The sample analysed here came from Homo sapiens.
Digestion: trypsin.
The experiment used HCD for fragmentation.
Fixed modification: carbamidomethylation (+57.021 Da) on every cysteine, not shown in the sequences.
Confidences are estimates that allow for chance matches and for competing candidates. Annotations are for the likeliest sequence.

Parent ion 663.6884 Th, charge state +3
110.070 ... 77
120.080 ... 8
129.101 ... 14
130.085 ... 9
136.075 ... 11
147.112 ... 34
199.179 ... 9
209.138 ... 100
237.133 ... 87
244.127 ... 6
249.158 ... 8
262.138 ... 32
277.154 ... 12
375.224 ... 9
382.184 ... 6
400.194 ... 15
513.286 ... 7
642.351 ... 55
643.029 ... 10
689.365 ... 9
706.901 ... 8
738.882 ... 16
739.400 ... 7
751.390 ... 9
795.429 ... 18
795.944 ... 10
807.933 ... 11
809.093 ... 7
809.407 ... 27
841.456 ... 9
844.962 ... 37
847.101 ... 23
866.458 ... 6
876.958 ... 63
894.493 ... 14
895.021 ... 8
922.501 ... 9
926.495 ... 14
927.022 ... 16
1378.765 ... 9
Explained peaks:
immonium H	110.070
y1-H2O	129.101
y1-NH3	130.085
immonium Y	136.075
y1	147.112
a2	209.138
b2	237.133
y2-H2O	244.127
int(YL-CO)	249.158
y2	262.138
int(YL)	277.154
y3	375.224
b3-H2O	382.184
b3	400.194
b4	513.286
parent-CH4SO 3+	642.351
y12 2+	689.365
y13 2+	738.882
b13 2+	751.390
y14 2+	795.429
b14 2+	807.933
y15-CH4SO 2+	844.962
y15 2+	876.958
y16-CH4SO 2+	894.493
y16 2+	926.495
Possible identities:
1. HVYLVTELM[+15.9949]RGGELLDK [confident]
PTMs: oxidation on M9
Formula: C88H145N23O27S
Monoisotopic mass: 1988.0401 Da
Share of listed intensity explained: 80%
Neutral mass: 1988.043 Da
Residues the ladder does not order: T6-E13